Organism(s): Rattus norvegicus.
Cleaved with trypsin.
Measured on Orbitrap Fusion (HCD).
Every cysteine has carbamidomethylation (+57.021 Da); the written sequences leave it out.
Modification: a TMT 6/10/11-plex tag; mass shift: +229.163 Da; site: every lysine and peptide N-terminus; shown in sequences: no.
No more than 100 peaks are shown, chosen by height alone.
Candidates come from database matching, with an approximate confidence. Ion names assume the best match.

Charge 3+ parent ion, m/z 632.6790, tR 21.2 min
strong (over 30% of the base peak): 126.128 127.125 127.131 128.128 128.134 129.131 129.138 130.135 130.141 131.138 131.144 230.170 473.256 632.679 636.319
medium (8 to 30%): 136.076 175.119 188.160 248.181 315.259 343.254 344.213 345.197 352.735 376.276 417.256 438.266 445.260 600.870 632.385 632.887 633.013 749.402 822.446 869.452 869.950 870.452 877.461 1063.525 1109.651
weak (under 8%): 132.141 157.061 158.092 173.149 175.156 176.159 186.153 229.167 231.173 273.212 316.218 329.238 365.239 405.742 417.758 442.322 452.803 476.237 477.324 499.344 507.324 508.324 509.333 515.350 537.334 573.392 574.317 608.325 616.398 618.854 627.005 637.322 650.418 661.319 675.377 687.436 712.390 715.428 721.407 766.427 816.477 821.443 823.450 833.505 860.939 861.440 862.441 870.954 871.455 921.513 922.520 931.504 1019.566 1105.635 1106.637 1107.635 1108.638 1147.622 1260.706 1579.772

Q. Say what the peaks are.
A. 175.12 [y1], 352.74 [y4(2+)], 833.51 [y5], 417.26 [y5(2+)], 1019.57 [y7], 1147.62 [y8], 574.32 [y8(2+)], 1260.71 [y9], 712.39 [y10(2+)], 344.21 [b1], 473.26 [b2], 636.32 [b3], 749.40 [b4], 877.46 [b5], 1063.53 [b7], 158.09 [y1-NH3], 515.35 [y2-NH3], 616.40 [y3-NH3], 687.44 [y4-NH3], 816.48 [y5-NH3], 931.50 [y6-NH3], 316.22 [a1], 445.26 [a2], 608.33 [a3], 721.41 [a4], 627.01 [p-NH3(3+)], 632.68 [p(3+)], 136.08 [imm(Y)], 230.17 [whole tag], 126.13 [tag reporter], 127.13 [tag reporter], 127.13 [tag reporter], 128.13 [tag reporter], 128.13 [tag reporter], 129.13 [tag reporter], 129.14 [tag reporter], 130.14 [tag reporter], 130.14 [tag reporter], 131.14 [tag reporter], 131.14 [tag reporter], 132.14 [tag reporter M+1], 231.17 [whole tag M+1], 417.76 [y5(2+) M+1], 633.01 [p(3+) M+1], 637.32 [b3 M+1]

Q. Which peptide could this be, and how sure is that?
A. NEYLQADEATKR [confident]

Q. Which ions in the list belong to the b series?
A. b1, b2, b3, b4, b5 and b7.

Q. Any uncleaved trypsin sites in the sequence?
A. Yes, 1; the enzyme did not cut after K11.

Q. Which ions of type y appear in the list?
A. y1, y4, y5, y7, y8, y9 and y10.

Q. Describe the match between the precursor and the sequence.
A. m/z calculated: 632.6791. Resulting error: -0.1 ppm.